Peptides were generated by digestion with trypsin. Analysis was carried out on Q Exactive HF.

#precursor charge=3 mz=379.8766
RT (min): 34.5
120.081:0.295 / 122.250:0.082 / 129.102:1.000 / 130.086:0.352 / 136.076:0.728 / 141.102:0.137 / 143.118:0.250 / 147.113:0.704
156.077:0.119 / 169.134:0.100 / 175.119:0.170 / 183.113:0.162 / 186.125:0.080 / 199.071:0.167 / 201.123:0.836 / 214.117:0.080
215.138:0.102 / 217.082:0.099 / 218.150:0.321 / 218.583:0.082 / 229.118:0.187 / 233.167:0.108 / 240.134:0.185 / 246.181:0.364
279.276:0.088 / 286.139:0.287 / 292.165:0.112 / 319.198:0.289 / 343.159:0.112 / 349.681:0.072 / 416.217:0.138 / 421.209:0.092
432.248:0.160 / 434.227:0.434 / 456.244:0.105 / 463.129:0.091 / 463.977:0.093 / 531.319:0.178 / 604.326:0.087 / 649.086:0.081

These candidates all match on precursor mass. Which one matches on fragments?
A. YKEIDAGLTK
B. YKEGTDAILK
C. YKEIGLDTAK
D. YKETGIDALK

C. b and y ions with a match: 4 for A, 3 for B, 7 for C and 3 for D.

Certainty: 99%
Peak annotations: y1 147.113; y2 218.150; y3 319.198; y4 434.227; y6 604.326; b2 292.165; b3 421.209; y1-H2O 129.102; y1-NH3 130.086; y2-NH3 201.123; y4-H2O 416.217; DT-H2O internal 199.071; DT internal 217.082; LD internal 229.118; GLD internal 286.139; imm Y 136.076